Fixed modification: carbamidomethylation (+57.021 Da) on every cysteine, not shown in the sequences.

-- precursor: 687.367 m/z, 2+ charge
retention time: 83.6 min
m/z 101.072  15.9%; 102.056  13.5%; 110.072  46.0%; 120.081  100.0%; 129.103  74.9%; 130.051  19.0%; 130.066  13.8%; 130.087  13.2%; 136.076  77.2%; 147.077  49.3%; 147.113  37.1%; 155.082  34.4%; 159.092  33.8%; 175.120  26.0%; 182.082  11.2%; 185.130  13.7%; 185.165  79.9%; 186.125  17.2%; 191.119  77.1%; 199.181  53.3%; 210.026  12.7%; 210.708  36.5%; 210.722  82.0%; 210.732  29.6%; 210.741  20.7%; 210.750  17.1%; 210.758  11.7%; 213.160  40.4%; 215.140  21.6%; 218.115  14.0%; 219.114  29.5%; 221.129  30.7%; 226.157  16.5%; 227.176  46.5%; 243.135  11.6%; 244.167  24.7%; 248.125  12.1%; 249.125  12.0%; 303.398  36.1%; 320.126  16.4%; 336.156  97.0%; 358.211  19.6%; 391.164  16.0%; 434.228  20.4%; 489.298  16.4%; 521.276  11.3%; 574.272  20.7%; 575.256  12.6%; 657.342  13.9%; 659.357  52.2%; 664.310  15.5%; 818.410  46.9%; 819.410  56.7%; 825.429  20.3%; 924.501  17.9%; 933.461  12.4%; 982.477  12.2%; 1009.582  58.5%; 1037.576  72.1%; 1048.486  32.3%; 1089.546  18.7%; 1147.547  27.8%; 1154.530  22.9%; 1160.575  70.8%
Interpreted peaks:
* 147.113 = y1+ +K
* 434.228 = y4+ +TGE
* 818.410 = y8+
* 933.461 = y9+ +D
* 1048.486 = y10+ +D
* 1147.547 = y11+ +V
* 574.272 = y11++
* 227.176 = b2+ +IL
* 129.103 = y1-H2O+
* 130.087 = y1-NH3+
* 199.181 = a2+
* 102.056 = immonium E
Match: ILVDDDVAVTGEK
Match confidence: 85%
Mods: none; Molecular formula: C59H100N14O23; Intensity explained: 19%; Bonds covered: 6 of 12; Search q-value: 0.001; Termini: one end was not made by the enzyme; Order not shown by the fragments: D6-V9, T10-E12

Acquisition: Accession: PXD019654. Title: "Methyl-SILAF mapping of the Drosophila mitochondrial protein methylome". Taxon: Drosophila melanogaster. Cleaved with trypsin. Fragmentation was done with HCD.